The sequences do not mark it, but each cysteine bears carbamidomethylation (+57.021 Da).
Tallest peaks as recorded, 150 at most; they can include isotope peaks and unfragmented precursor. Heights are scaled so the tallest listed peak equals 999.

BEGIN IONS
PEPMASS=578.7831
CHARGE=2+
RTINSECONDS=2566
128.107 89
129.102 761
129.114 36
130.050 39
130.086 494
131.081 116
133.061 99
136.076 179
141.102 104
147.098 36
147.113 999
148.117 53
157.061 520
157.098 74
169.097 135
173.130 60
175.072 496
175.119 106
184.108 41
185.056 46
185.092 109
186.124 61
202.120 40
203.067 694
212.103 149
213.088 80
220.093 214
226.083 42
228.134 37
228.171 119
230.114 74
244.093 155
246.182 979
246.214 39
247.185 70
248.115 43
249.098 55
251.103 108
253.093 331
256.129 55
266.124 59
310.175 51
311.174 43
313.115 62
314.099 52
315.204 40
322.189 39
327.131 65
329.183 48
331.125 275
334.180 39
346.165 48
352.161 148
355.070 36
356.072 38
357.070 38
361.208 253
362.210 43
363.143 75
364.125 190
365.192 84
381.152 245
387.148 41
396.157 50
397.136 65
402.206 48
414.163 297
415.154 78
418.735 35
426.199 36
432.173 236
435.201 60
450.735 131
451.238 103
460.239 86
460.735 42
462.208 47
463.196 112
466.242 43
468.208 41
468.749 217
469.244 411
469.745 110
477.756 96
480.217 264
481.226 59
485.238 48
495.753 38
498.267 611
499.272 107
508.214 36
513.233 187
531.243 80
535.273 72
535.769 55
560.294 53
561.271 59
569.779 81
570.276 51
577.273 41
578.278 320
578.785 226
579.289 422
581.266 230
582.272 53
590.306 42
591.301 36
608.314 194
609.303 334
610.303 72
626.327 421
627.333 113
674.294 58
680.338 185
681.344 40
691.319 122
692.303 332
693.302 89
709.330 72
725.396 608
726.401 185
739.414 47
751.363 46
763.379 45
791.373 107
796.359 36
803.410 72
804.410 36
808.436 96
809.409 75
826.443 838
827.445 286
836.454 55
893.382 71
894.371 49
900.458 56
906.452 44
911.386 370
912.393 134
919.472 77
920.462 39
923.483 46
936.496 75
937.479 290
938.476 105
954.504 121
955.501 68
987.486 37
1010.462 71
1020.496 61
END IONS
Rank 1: SDQTVQHDVK
Chance of being right: 0.99
Mods: none; Calculated mass: 1155.5520 Da; Matched intensity: 67%; Backbone bonds with an ion: 9 of 9; Precursor neutral mass: 1155.552 Da
Fragment assignments:
y1	147.113
y2	246.182
y3	361.208
y4	498.267
y5	626.327
y6	725.396
y7	826.443
y8	954.504
y8^2	477.756
y9^2	535.273
b2	203.067
b3	331.125
b4	432.173
b5	531.243
b7	796.359
b8	911.386
b9	1010.462
y1-H2O	129.102
y1-NH3	130.086
y2-H2O	228.171
y5-H2O	608.314
y5-NH3	609.303
y7-H2O	808.436
y7-NH3	809.409
y8-H2O	936.496
y8-NH3	937.479
y8-H2O^2	468.749
y8-NH3^2	469.244
b2-H2O	185.056
b3-H2O	313.115
b3-NH3	314.099
b4-H2O	414.163
b5-H2O	513.233
b8-H2O	893.382
a2	175.072
precursor-H2O^2	569.779
precursor^2	578.785
internal QT-CO	202.120
internal QT-H2O	212.103
internal VQ	228.134
internal QT	230.114
internal DQ	244.093
internal HD	253.093
internal QH	266.124
internal QTV-H2O	311.174
internal QTV	329.183
internal HDV	352.161
internal VQH	365.192
internal QHD	381.152
internal TVQH	466.242
internal VQHD	480.217
y1 13C	148.117
y2 13C	247.185
y3 13C	362.210
y8-NH3^2 13C	469.745
y4 13C	499.272
precursor-H2O^2 13C	570.276
y5-NH3 13C	610.303
y5 13C	627.333
y6 13C	726.401
y7 13C	827.445
b8 13C	912.393
y8-NH3 13C	938.476
y8 13C	955.501

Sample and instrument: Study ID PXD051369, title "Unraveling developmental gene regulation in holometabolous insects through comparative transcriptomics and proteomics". Organism(s): Bombyx mori. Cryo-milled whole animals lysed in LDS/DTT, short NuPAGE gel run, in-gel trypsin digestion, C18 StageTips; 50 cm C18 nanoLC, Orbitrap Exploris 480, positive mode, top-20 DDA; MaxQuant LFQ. Recorded for this sample: material: whole animal; time: egg, freshly laid (white); stage: egg. Digestion enzyme: trypsin. Instrument: Orbitrap Exploris 480, HCD.